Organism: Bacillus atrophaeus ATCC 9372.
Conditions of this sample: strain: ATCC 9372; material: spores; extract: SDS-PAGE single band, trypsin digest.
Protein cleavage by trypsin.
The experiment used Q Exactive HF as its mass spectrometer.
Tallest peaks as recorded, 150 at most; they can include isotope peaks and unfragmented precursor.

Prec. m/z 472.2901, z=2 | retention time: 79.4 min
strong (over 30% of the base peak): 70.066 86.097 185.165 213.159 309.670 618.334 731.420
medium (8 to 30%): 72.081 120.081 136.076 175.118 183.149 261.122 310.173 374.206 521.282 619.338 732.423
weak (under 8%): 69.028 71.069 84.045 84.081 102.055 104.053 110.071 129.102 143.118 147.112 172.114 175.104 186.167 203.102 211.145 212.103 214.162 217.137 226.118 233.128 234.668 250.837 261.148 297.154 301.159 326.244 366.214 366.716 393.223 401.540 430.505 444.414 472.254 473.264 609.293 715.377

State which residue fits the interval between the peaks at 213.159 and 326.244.
Between the peaks lies a gap of 113.085, matching leucine or isoleucine (L/I), for which the residue mass is 113.084.

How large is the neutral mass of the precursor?
942.566 Da, where the mass equals 2 times (m/z − 1.00728).

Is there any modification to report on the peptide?
Modifications to report: none.

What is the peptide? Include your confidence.
VILPQAFR
Certainty: 99%
Other possibilities: none

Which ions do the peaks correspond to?
175.118 = y1, 393.223 = y3, 521.282 = y4, 261.148 = y4 2+, 618.334 = y5, 309.670 = y5 2+, 731.420 = y6, 366.214 = y6 2+, 213.159 = b2, 326.244 = b3, 301.159 = y5-NH3 2+, 185.165 = a2, 183.149 = int LP-CO, 211.145 = int LP, 226.118 = int PQ, 297.154 = int PQA, 70.066 = immonium P, 72.081 = immonium V, 84.045 = immonium Q-NH3, 86.097 = immonium L/I, 120.081 = immonium F, 71.069 = immonium P isotope, 186.167 = a2 isotope, 214.162 = b2 isotope, 310.173 = y5 2+ isotope, 366.716 = y6 2+ isotope, 619.338 = y5 isotope, 732.423 = y6 isotope

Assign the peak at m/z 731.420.
Assignment for m/z 731.420: y6, i.e. the last 6 residues (LPQAFR), charge 1+.

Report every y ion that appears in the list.
y1, y3, y4, y5 and y6.